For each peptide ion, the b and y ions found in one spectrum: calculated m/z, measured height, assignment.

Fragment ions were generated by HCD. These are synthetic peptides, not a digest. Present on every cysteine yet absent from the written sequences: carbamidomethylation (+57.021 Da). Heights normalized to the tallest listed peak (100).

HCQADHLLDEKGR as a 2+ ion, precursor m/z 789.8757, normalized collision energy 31
175.119 7 y1
232.140 11 y2
298.097 59 b2
360.235 19 y3
426.155 12 b3
484.270 4 y8²⁺
489.278 50 y4
497.193 11 b4
577.302 3 y10²⁺
604.305 16 y5
612.219 50 b5
641.331 6 y11²⁺
717.389 24 y6
721.346 100 y12²⁺
749.278 12 b6
830.473 21 y7
862.362 12 b7
967.532 69 y8
975.447 8 b8
1082.559 22 y9
1090.474 26 b9
1153.596 33 y10
1219.516 8 b10
1281.655 46 y11
1347.611 4 b11
1441.685 20 y12

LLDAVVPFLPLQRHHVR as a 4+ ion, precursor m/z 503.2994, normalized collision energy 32
175.119 7 y1
227.175 5 b2
342.202 5 b3
348.205 5 y8³⁺
413.239 7 b4
467.274 16 y11³⁺
473.278 3 y7²⁺
512.308 7 b5
521.805 49 y8²⁺
548.305 2 y4
578.346 19 y9²⁺
611.376 4 b6
651.881 20 y10²⁺
700.407 100 y11²⁺
749.941 13 y12²⁺
799.476 4 y13²⁺
800.472 1 b14²⁺
834.994 2 y14²⁺
855.497 2 b8

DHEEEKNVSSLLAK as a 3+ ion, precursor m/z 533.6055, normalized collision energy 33
147.113 41 y1
218.150 43 y2
253.093 100 b2
331.234 19 y3
382.136 31 b3
384.662 6 b6²⁺
416.250 3 y8²⁺
441.683 22 b7²⁺
480.298 7 y9²⁺
491.217 14 b8²⁺
511.178 24 b4
531.350 22 y5
534.733 3 b9²⁺
544.819 5 y10²⁺
578.249 6 b10²⁺
609.340 4 y11²⁺
618.382 95 y6
634.791 6 b11²⁺
640.221 32 b5
673.862 19 y12²⁺
717.451 36 y7
742.391 2 y13²⁺
768.316 20 b6
831.493 23 y8
882.359 3 b7
981.427 2 b8

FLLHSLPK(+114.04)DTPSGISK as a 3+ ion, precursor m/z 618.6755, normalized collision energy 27
147.113 8 y1
234.145 22 y2
261.160 26 b2
294.671 10 y6²⁺
345.195 3 y7²⁺
347.229 3 y3
374.244 1 b3
404.250 6 y4
404.739 1 b7²⁺
491.282 8 y5
511.303 11 b4
523.777 3 y9²⁺
525.808 10 b8²⁺
572.304 100 y10²⁺
583.322 12 b9²⁺
588.335 94 y6
598.335 20 b5
628.846 4 y11²⁺
633.846 10 b10²⁺
672.362 4 y12²⁺
689.383 40 y7
711.419 61 b6
740.891 19 y13²⁺
797.433 21 y14²⁺
804.410 53 y8
808.472 3 b7
853.975 3 y15²⁺
854.457 5 b15²⁺
1046.548 7 y9
1050.609 3 b8
1143.600 6 y10
1165.636 1 b9
1256.684 1 y11
1266.684 2 b10
1343.717 3 y12

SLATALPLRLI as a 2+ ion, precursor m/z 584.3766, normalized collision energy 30
132.102 1 y1
201.123 34 b2
245.186 2 y2
272.160 15 b3
306.216 4 y5²⁺
362.758 2 y6²⁺
373.208 6 b4
401.287 3 y3
444.245 8 b5
514.371 2 y4
557.329 3 b6
611.424 100 y5
724.508 34 y6
795.545 27 y7
896.593 29 y8
923.567 3 b9
967.630 29 y9
1036.651 1 b10

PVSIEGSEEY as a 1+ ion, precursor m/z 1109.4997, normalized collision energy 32
182.081 7 y1
197.128 38 b2
284.160 100 b3
311.124 5 y2
397.245 25 b4
440.166 3 y3
526.287 36 b5
527.198 2 y4
583.309 7 b6
584.220 2 y5
670.341 7 b7
713.262 9 y6
799.383 10 b8
826.346 4 y7
913.379 2 y8
928.426 14 b9

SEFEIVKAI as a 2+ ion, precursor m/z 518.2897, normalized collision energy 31
132.102 14 y1
203.139 14 y2
217.082 100 b2
331.234 61 y3
364.150 18 b3
410.252 8 y7²⁺
430.302 35 y4
493.193 21 b4
543.386 37 y5
606.277 8 b5
672.429 30 y6
705.345 3 b6
819.497 34 y7
904.477 8 b8

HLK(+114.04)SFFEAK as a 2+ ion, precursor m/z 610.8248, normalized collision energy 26
147.113 45 y1
218.150 92 y2
251.150 63 b2
347.193 19 y3
502.253 22 b7²⁺
537.772 18 b8²⁺
542.295 17 y8²⁺
728.361 37 y6
970.499 100 y7
1003.500 79 b7
1074.537 48 b8
1083.583 45 y8

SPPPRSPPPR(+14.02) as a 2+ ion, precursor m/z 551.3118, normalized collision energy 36
185.092 100 b2
189.135 71 y1
360.195 52 b7²⁺
408.722 18 b8²⁺
459.269 89 y8²⁺
480.293 61 y4
507.796 50 y9²⁺
567.325 42 y5
820.479 18 y7